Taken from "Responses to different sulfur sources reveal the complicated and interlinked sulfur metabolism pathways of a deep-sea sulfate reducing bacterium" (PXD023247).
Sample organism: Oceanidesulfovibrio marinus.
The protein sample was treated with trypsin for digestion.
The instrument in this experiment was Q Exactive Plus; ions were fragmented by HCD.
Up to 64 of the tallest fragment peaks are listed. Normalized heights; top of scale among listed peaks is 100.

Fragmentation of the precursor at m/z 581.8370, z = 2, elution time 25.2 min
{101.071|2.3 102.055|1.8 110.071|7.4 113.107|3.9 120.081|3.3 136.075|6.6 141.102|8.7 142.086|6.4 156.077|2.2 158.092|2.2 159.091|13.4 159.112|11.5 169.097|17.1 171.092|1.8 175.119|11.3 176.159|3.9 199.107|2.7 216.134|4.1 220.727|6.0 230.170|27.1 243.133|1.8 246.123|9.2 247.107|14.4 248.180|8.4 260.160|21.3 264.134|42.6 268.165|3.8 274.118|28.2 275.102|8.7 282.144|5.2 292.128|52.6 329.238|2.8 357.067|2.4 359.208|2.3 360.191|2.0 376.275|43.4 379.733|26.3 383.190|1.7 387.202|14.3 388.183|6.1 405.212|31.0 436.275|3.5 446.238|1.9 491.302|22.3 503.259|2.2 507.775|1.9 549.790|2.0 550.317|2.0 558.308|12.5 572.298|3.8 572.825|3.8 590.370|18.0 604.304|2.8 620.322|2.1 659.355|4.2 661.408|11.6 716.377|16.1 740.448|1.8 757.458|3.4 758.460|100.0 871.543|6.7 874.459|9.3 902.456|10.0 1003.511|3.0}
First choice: QYIPAVDK[TMT6plex]
ID confidence: 0.99
Mods: a TMT 6/10/11-plex tag on K8; Mass error: -0.2 ppm; Intensity explained: 68%; Backbone bonds with an ion: 6 of 7; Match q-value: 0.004; Protein: Elongation factor G (fusA, A0A6P1ZPD8); Residues: 527-534; Taxon: Oceanidesulfovibrio marinus; Residues whose order the peaks leave open: Q1-Y2
Marked peaks:
{101.071|2.3(a1) 102.055|1.8(?) 110.071|7.4(?) 113.107|3.9(?) 120.081|3.3(?) 136.075|6.6(Imm-Y) 141.102|8.7(int PA-CO) 142.086|6.4(?) 156.077|2.2(?) 158.092|2.2(?) 159.091|13.4(?) 159.112|11.5(?) 169.097|17.1(int PA) 171.092|1.8(?) 175.119|11.3(?) 176.159|3.9(?) 199.107|2.7(?) 216.134|4.1(?) 220.727|6.0(?) 230.170|27.1(whole tag) 243.133|1.8(?) 246.123|9.2(?) 247.107|14.4(?) 248.180|8.4(?) 260.160|21.3(?) 264.134|42.6(a2) 268.165|3.8(int PAV) 274.118|28.2(b2-H2O) 275.102|8.7(b2-NH3) 282.144|5.2(?) 292.128|52.6(b2) 329.238|2.8(?) 357.067|2.4(?) 359.208|2.3(?) 360.191|2.0(?) 376.275|43.4(y1) 379.733|26.3(y5(2+)) 383.190|1.7(int PAVD) 387.202|14.3(b3-H2O) 388.183|6.1(b3-NH3) 405.212|31.0(b3) 436.275|3.5(y6(2+)) 446.238|1.9(?) 491.302|22.3(y2) 503.259|2.2(?) 507.775|1.9(?) 549.790|2.0(?) 550.317|2.0(?) 558.308|12.5(?) 572.298|3.8(?) 572.825|3.8(parent-H2O(2+)) 590.370|18.0(y3) 604.304|2.8(?) 620.322|2.1(?) 659.355|4.2(?) 661.408|11.6(y4) 716.377|16.1(?) 740.448|1.8(y5-H2O) 757.458|3.4(?) 758.460|100.0(y5) 871.543|6.7(y6) 874.459|9.3(?) 902.456|10.0(?) 1003.511|3.0(?)}